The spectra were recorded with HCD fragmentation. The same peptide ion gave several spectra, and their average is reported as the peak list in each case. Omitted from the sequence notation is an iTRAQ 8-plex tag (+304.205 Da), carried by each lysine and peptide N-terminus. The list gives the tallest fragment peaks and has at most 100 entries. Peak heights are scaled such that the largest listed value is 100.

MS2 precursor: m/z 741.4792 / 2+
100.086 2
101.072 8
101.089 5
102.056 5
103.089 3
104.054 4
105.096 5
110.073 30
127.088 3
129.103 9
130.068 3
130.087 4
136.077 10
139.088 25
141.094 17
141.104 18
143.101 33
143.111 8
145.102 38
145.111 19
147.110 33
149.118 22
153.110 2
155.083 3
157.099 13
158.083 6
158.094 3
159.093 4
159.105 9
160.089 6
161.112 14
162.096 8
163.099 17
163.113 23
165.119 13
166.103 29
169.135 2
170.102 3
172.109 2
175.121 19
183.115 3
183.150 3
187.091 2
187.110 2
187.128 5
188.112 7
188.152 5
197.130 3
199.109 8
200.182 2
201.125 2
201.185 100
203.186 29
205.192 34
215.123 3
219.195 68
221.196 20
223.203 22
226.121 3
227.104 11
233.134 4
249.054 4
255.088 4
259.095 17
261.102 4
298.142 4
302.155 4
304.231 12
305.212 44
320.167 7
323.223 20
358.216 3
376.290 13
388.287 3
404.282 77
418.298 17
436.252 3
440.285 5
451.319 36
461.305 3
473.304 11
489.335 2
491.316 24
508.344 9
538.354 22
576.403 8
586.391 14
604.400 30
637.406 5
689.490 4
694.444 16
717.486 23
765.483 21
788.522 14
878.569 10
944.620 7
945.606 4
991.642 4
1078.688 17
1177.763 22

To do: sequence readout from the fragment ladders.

The neutral mass is 1480.944 Da for the 2+ precursor at m/z 741.4792.

y ladder (C-terminus first), start = water + proton (19.018):
y1 451.319: +432.301 = K(+304.21)
y2 538.354: +87.035 = S
y? 694.444: +156.090 = a mass that would fit R, or G + V
y? 765.483: +71.039 = A
y? 878.569: +113.086 = L/I
y? 991.642: +113.073 = L/I
y? 1078.688: +87.046 = S
The last y ion falls 403.26 short of MH+, which corresponds to V with the terminal +304.21

b series read N-terminus first; origin at a proton (1.007):
b1 404.282: +403.275 = V with the terminal +304.21
b2 491.316: +87.034 = S
b3 604.400: +113.084 = L/I
b4 717.486: +113.086 = L/I
b5 788.522: +71.036 = A
b? 944.620: +156.098 = a mass that would fit R, or G + V
Gap from the last b ion to MH+ - H2O: 519.32 = a mass that would fit K(+304.21) + S

Combined: VSLLA<156.098>SK. These steps give only the mass of each gap. I and L are not distinguished.

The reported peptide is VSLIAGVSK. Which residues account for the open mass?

156.098 Da is GV, whose residues add up to 156.090.
The peptide's calculated mass is 1480.944 Da.

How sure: firm
Peak identities: intact tag at 305.212 | a1 at 376.290 | b1 at 404.282 | y1 at 451.319 | b2-H2O at 473.304 | b2 at 491.316 | y2 at 538.354 | a3 at 576.403 | b3-H2O at 586.391 | b3 at 604.400 | a4 at 689.490 | y4 at 694.444 | b4 at 717.486 | y5 at 765.483 | b5 at 788.522 | y6 at 878.569 | b7 at 944.620 | y7 at 991.642 | y8 at 1078.688